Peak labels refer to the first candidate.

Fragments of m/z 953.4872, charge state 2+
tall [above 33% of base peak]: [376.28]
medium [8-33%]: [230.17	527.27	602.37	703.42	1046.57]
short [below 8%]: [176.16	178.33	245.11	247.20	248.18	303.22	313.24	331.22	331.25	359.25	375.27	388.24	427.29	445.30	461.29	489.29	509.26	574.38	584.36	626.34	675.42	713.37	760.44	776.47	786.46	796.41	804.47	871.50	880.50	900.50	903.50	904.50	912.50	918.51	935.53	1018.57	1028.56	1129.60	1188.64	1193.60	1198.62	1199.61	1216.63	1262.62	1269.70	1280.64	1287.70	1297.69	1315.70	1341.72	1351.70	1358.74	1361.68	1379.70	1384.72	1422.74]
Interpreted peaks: 376.28: y1, 527.27: y2, 626.34: y3, 713.37: y4, 331.22: b1, 388.24: b2, 489.29: b3, 602.37: b4, 703.42: b5, 804.47: b6, 918.51: b7, 1046.57: b8, 1193.60: b9, 1280.64: b10, 1379.70: b11, 359.25: y1-NH3, 509.26: y2-H2O, 796.41: y5-CH4SO, 584.36: b4-H2O, 786.46: b6-H2O, 900.50: b7-H2O, 1028.56: b8-H2O, 1129.60: b9-CH4SO, 1216.63: b10-CH4SO, 1262.62: b10-H2O, 1315.70: b11-CH4SO, 1361.68: b11-H2O, 303.22: a1, 461.29: a3, 574.38: a4, 675.42: a5, 776.47: a6, 1018.57: a8, 1351.70: a11, 230.17: tag ion
Suggested sequence: [TMT6plex]-TGTLTTNQM[Oxidation]SVC[Trioxidation]K[TMT6plex]
Match confidence: 0.90
Mods: a TMT 6/10/11-plex tag on the N-terminus, oxidation on M9, trioxidation on C12 and a TMT 6/10/11-plex tag on K13; Calculated monoisotopic mass: 1904.9589 Da; Error: +0.5 ppm; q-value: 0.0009; Protein match: Sarcoplasmic/endoplasmic reticulum calcium ATPase 1 (Atp2a1, Q8R429); Organism: Mus musculus; Neutral mass: 1904.960 Da; Order not fixed by the main ion series: none

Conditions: The biological material was derived from Mus musculus. Experimental condition: strain: C57BL/6J; material: quadriceps muscle; extract: TiO2 phosphopeptide enrichment (acetyl-lysine flow-through); sex: male; mixed groups: young, aged, aged + Corylin, pooled reference. Proteins were digested with trypsin. Source instrument: Orbitrap Fusion Lumos.